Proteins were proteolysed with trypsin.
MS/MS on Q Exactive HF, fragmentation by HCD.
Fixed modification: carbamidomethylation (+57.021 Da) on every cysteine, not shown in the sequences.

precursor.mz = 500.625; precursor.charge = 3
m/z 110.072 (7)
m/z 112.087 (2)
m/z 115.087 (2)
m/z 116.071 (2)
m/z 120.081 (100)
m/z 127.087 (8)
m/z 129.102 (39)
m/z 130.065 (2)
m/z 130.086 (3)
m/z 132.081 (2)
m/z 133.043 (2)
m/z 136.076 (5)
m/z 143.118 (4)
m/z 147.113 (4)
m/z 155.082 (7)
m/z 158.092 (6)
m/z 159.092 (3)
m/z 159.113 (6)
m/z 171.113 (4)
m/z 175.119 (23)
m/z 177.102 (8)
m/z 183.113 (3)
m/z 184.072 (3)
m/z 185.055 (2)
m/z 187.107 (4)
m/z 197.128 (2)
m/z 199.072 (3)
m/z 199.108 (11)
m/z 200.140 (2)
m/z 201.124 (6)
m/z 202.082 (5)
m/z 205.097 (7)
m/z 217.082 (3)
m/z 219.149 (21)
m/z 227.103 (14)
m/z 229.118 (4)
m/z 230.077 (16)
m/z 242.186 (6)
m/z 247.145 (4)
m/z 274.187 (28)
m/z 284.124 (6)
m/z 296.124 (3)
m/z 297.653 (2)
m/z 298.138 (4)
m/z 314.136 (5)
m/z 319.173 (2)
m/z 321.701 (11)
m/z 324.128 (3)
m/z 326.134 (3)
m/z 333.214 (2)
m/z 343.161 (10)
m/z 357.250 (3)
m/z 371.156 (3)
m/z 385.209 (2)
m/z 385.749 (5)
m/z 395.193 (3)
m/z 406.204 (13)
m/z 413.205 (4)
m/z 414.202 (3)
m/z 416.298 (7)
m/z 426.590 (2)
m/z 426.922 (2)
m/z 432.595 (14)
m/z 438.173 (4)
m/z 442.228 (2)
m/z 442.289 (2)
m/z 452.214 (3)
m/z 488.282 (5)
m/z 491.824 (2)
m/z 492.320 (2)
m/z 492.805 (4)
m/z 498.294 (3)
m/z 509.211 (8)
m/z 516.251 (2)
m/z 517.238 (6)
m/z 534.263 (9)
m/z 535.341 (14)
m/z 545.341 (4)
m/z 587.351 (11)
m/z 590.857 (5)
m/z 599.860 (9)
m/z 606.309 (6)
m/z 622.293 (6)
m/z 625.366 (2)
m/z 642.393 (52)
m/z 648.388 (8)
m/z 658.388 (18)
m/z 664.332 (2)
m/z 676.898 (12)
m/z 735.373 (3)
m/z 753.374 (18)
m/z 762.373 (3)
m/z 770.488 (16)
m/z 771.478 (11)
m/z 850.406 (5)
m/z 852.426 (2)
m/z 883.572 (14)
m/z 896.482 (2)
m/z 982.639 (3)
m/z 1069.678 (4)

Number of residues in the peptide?
Length: 13 residues.

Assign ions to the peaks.
y1 +R at 175.119, y3 +LK at 416.298, y4 +E at 545.341, y5 +P at 642.393, y5²⁺ at 321.701, y6 +K at 770.488, y6²⁺ at 385.749, y7 +L at 883.572, y7²⁺ at 442.289, y8 +V at 982.639, y8²⁺ at 491.824, y9 +S at 1069.678, y9²⁺ at 535.341, y10²⁺ +E at 599.860, y11²⁺ +P at 648.388, y11³⁺ at 432.595, y12²⁺ +G at 676.898, b2 +FG at 205.097, y1-NH3 at 158.092, y3-NH3²⁺ at 200.140, y5-NH3 at 625.366, y10-H2O²⁺ at 590.857, a2 at 177.102, int(GP-CO) at 127.087, int(GP) at 155.082, int(SV-CO) at 159.113, int(SV) at 187.107, int(ES-H2O) at 199.072, int(PE-CO) at 199.108, int(ES) at 217.082, int(PE) at 227.103, int(LK) at 242.186, int(GPE) at 284.124, int(PES-H2O) at 296.124, int(PES) at 314.136, int(GPES) at 371.156, int(PESV) at 413.205, imm R-NH3 at 112.087, imm F at 120.081

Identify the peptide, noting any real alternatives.
FGPESVLKPELKR
ID confidence: very high